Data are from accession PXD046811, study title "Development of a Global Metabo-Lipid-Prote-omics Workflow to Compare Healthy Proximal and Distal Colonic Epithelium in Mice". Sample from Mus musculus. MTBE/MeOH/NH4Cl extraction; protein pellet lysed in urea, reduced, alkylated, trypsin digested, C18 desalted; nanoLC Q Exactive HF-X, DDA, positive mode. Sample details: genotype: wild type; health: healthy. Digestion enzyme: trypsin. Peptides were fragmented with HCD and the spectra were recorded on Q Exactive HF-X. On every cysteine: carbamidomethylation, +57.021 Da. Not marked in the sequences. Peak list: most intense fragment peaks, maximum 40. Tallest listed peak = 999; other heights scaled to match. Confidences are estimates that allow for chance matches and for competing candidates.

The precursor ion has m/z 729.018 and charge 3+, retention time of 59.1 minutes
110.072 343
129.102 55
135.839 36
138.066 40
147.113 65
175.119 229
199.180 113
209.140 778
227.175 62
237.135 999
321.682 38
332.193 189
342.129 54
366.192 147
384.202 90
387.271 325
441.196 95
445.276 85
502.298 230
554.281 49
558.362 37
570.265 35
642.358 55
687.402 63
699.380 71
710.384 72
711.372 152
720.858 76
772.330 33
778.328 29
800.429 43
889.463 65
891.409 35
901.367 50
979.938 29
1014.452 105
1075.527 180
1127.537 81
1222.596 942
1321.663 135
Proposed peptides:
  LLESPYHSEEEATGPEAVAR - 0.90
Mods: none
Calculated mass: 2184.0335 Da
Intensity explained: 16%
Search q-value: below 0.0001
Observed mass: 2184.032 Da
Annotated peaks: immonium H at 110.072; y1+ at 175.119; a2+ at 199.180; b2+ at 227.175; y6++ at 321.682; y6+ at 642.358; y7+ at 699.380; y8+ at 800.429; y18++ at 979.938